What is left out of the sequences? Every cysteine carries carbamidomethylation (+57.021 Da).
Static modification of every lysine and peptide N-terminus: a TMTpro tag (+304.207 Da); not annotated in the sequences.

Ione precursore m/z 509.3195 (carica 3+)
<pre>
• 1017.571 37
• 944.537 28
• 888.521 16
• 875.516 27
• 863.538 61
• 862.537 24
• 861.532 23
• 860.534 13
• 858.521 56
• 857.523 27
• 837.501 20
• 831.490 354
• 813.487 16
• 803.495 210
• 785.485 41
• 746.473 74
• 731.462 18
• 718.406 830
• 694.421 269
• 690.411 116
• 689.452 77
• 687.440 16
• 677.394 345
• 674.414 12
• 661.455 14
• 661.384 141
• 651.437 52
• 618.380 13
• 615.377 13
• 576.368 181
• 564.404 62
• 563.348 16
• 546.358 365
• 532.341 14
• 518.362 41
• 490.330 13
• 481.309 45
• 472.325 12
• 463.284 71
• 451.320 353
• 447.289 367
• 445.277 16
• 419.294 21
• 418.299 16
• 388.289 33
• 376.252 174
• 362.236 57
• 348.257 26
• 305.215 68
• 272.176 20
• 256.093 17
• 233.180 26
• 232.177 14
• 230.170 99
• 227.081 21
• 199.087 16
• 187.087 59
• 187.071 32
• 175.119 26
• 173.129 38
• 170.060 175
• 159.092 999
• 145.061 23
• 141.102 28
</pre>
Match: GTLLGESLK
Probability correct: 99%
Elemental formula: C56[13C]14H122N12[15N]4O20 | Calculated monoisotopic mass: 1524.9372 Da | Share of listed intensity explained: 17% | Bonds covered: 8 of 8 | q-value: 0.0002
Labelled peaks: 451.320 y1 | 576.368 b3 | 689.452 b4 | 746.473 b5 | 463.284 b2 | 305.215 whole tag | 564.404 y2 | 362.236 b1 | 651.437 y3 | 944.537 b7-18 | 875.516 b6 | 837.501 y5 | 445.277 b2-18 | 661.455 a4 | 532.341 y7^2+

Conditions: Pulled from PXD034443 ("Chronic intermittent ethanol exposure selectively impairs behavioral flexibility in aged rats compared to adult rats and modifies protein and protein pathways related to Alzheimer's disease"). Sample origin: Rattus norvegicus. Experimental condition: material: hippocampus; time: young adult (8 weeks old at start); tmt mix: ethanol gavage and water gavage rats; fraction: 11. Proteins were proteolysed with trypsin. Mass spectrometer: Q Exactive HF.